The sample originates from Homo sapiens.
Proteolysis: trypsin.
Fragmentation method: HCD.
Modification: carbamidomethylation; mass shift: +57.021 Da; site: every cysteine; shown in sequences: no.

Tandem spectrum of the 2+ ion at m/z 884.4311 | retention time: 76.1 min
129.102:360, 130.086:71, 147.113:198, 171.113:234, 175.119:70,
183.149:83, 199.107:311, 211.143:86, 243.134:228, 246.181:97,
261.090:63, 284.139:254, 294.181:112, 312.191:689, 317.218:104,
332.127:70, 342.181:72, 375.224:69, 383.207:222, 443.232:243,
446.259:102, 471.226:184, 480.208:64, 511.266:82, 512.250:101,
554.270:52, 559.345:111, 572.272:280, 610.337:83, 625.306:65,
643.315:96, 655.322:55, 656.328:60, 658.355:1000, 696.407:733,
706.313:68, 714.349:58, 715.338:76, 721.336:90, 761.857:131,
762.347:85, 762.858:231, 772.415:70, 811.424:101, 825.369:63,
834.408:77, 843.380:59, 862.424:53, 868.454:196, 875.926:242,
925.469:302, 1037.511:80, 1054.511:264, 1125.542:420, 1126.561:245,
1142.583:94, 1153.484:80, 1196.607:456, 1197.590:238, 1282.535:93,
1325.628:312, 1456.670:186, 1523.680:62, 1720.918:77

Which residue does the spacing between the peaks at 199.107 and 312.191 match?
The spacing of 113.084 matches leucine or isoleucine (L/I), whose residue mass is 113.084.

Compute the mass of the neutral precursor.
(m/z − 1.00728) × 2 = 1766.848 Da.

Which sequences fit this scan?
TPLMEAAENN(+0.98)HLEAVK, probability 0.98

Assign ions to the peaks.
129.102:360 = y(1)-H2O, 130.086:71 = y(1)-NH3, 147.113:198 = y(1), 171.113:234 = a(2), 175.119:70 = ?,
183.149:83 = int PL-CO, 199.107:311 = b(2), 211.143:86 = int PL, 243.134:228 = int LE, 246.181:97 = y(2),
261.090:63 = int ME, 284.139:254 = ?, 294.181:112 = b(3)-H2O, 312.191:689 = b(3), 317.218:104 = y(3),
332.127:70 = int MEA, 342.181:72 = ?, 375.224:69 = ?, 383.207:222 = ?, 443.232:243 = b(4),
446.259:102 = y(4), 471.226:184 = int PLME, 480.208:64 = ?, 511.266:82 = ?, 512.250:101 = ?,
554.270:52 = b(5)-H2O, 559.345:111 = y(5), 572.272:280 = b(5), 610.337:83 = ?, 625.306:65 = b(6)-H2O,
643.315:96 = b(6), 655.322:55 = ?, 656.328:60 = ?, 658.355:1000 = ?, 696.407:733 = y(6),
706.313:68 = ?, 714.349:58 = b(7), 715.338:76 = ?, 721.336:90 = ?, 761.857:131 = b(14)²⁺,
762.347:85 = ?, 762.858:231 = ?, 772.415:70 = ?, 811.424:101 = y(7), 825.369:63 = b(8)-H2O,
834.408:77 = ?, 843.380:59 = b(8), 862.424:53 = ?, 868.454:196 = ?, 875.926:242 = p-NH3²⁺,
925.469:302 = y(8), 1037.511:80 = ?, 1054.511:264 = y(9), 1125.542:420 = y(10), 1126.561:245 = ?,
1142.583:94 = ?, 1153.484:80 = ?, 1196.607:456 = y(11), 1197.590:238 = ?, 1282.535:93 = ?,
1325.628:312 = y(12), 1456.670:186 = y(13), 1523.680:62 = ?, 1720.918:77 = ?

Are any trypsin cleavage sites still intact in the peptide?
No site was missed.

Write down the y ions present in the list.
y1, y2, y3, y4, y5, y6, y7, y8, y9, y10, y11, y12 and y13.